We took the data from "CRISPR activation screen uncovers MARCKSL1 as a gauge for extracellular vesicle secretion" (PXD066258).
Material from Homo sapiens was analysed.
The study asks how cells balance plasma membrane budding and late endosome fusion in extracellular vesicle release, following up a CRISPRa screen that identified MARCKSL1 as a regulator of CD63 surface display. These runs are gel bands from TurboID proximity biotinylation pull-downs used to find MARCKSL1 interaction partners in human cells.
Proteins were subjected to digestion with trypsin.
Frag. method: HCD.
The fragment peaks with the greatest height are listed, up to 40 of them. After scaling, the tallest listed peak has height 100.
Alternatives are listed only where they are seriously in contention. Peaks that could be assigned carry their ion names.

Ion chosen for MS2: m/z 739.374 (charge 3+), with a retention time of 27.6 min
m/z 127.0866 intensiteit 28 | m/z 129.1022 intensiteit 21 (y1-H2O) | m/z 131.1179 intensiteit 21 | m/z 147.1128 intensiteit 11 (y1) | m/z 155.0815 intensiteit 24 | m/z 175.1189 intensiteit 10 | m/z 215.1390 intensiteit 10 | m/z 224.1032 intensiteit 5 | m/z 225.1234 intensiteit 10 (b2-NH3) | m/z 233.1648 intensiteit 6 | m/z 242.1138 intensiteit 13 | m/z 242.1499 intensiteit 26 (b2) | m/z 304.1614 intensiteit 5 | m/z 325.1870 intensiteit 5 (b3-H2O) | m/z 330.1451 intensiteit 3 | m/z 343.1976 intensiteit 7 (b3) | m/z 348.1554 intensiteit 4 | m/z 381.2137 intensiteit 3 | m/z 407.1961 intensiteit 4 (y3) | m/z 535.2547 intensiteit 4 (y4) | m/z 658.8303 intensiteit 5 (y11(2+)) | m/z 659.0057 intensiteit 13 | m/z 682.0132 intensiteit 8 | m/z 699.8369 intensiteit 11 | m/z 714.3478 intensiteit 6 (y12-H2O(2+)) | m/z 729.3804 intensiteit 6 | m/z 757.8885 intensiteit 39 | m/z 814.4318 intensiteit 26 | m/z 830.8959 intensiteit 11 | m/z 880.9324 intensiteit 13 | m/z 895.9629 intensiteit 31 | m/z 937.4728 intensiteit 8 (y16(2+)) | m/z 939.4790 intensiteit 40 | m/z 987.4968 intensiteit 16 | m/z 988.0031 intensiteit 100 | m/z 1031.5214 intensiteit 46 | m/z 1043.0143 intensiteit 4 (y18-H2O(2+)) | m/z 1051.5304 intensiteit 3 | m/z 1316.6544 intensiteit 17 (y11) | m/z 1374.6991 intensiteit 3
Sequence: LQTLVSEQ[+0.9840]PNKDVVEQMEK
Posterior probability: 0.50
Lower-ranked matches: LQTLVSEQPNKDVVEQMEK selected as M+1 (0.05)
A deamidated peptide is hard to tell from a heavier isotope of the unmodified one.